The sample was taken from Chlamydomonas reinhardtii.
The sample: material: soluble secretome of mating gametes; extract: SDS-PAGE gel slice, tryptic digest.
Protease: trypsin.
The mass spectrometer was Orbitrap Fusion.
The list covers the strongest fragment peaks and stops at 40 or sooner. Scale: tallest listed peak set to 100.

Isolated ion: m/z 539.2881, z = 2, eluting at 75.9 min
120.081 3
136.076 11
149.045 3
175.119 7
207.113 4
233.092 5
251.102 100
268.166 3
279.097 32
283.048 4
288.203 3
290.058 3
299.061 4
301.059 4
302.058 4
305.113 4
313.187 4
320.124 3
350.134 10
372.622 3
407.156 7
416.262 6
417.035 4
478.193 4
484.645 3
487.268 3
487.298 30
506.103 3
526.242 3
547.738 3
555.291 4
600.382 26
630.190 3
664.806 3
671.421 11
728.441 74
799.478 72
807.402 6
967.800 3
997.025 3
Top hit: DYAGALAQLR (confidence 0.99)
Formula: C47H76N14O15
Calculated monoisotopic mass: 1076.5615 Da
Bonds covered: 8 of 9
From protein: peptidylprolyl isomerase (CHLRE_01g047700v5, A8HN48)
Location: 329-338
Observed mass: 1076.562 Da
Interpreted peaks: 136.076: Imm-Y | 175.119: y1 | 251.102: a2 | 279.097: b2 | 288.203: y2 | 313.187: LAQ internal | 350.134: b3 | 407.156: b4 | 416.262: y3 | 478.193: b5 | 487.298: y4 | 600.382: y5 | 671.421: y6 | 728.441: y7 | 799.478: y8